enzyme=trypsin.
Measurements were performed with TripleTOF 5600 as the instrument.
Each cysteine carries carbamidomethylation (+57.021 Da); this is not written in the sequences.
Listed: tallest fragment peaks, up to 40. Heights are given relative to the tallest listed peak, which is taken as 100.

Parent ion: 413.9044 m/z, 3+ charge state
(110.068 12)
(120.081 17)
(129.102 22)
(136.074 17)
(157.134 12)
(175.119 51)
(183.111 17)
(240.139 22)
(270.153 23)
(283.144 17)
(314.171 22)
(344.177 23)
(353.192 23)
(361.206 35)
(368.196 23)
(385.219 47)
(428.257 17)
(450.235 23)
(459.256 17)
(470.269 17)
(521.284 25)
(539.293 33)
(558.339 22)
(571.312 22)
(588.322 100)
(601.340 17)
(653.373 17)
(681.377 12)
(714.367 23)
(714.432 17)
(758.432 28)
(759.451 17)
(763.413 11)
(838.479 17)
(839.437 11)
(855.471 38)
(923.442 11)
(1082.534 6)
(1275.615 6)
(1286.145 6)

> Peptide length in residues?
The peptide has 11 residues.

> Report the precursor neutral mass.
M = (m/z − 1.00728) × 3 = 1238.691 Da.

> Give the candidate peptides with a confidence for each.
* AGKQPGLQVWR (99%)

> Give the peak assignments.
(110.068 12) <unassigned>
(120.081 17) <b3-H2O²⁺>
(129.102 22) <unassigned>
(136.074 17) <unassigned>
(157.134 12) <unassigned>
(175.119 51) <y1>
(183.111 17) <unassigned>
(240.139 22) <b3-NH3>
(270.153 23) <b6²⁺>
(283.144 17) <unassigned>
(314.171 22) <unassigned>
(344.177 23) <y2-NH3>
(353.192 23) <unassigned>
(361.206 35) <unassigned>
(368.196 23) <b4-NH3>
(385.219 47) <b4>
(428.257 17) <unassigned>
(450.235 23) <unassigned>
(459.256 17) <unassigned>
(470.269 17) <unassigned>
(521.284 25) <b6-H2O>
(539.293 33) <b6>
(558.339 22) <unassigned>
(571.312 22) <unassigned>
(588.322 100) <y4>
(601.340 17) <unassigned>
(653.373 17) <unassigned>
(681.377 12) <unassigned>
(714.367 23) <unassigned>
(714.432 17) <unassigned>
(758.432 28) <y6>
(759.451 17) <unassigned>
(763.413 11) <b8-NH3>
(838.479 17) <unassigned>
(839.437 11) <unassigned>
(855.471 38) <y7>
(923.442 11) <unassigned>
(1082.534 6) <unassigned>
(1275.615 6) <unassigned>
(1286.145 6) <unassigned>

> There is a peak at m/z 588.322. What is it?
m/z 588.322 = y4; the last 4 residues (QVWR), charge 1+.

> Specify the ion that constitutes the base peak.
Peak m/z 588.322 -> y4: the last 4 residues (QVWR), charge 1+.

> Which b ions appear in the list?
b4 and b6.

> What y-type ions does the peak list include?
y1, y4, y6 and y7.